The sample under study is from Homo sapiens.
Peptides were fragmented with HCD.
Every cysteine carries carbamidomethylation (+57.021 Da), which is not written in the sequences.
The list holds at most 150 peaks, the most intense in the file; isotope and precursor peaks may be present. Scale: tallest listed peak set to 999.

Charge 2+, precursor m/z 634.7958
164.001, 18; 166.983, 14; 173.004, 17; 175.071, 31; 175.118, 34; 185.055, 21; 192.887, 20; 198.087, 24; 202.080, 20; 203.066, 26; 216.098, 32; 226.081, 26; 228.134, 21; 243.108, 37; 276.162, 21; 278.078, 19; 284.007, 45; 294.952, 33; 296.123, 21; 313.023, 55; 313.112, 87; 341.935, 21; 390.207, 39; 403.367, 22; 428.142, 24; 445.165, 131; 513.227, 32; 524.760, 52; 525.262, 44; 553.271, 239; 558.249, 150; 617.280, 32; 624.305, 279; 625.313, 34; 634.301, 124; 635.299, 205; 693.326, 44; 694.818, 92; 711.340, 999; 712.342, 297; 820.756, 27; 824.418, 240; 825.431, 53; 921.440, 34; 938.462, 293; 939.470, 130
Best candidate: DSQNLSAYNTR (confidence 99%)
PTMs: none
Species: Homo sapiens
Identified fragments: y6 711.340 | y6 isotope 712.342 | y8 938.462 | y5 624.305 | y7 824.418 | y4 553.271 | b5 558.249 | b4 445.165 | y8 isotope 939.470 | b3-H2O 313.112 | y9-H2O++ 524.760 | y9-H2O++ isotope 525.262 | y6-H2O 693.326 | y3 390.207 | internal-QN 243.108 | y1 175.118 | y8-NH3 921.440 | y5 isotope 625.313 | internal-SQ 216.098 | a2 175.071 | b2 203.066 | internal-SQ-H2O 198.087 | b4-NH3 428.142 | internal-NL 228.134 | b2-H2O 185.055 | y2 276.162